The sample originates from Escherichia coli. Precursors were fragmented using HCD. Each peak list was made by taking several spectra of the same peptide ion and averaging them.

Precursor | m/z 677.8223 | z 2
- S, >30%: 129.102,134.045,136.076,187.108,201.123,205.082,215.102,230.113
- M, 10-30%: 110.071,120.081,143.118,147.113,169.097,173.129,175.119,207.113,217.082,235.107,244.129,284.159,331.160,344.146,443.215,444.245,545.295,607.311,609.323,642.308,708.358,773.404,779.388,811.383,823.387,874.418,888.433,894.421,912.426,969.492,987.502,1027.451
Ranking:
1) VDIDTSDKLYAD: 0.99
Modifications: none
Protein: PFL-like enzyme TdcE (tdcE, P42632)
Location: 3-14
Taxon: Escherichia coli
Fragment matches: {"y1": 134.045, "imm(Y)": 136.076, "a2": 187.108, "y2": 205.082, "int. YA-CO": 207.113, "b2": 215.102, "int. DT": 217.082, "int. YA": 235.107, "int. DK": 244.129, "int. SDK": 331.160, "int. DID": 344.146, "b4": 443.215, "int. SDKL": 444.245, "y5": 609.323, "y7": 811.383, "b8": 874.418, "y8-H2O": 894.421, "y8": 912.426, "b9-H2O": 969.492, "b9": 987.502, "y9": 1027.451}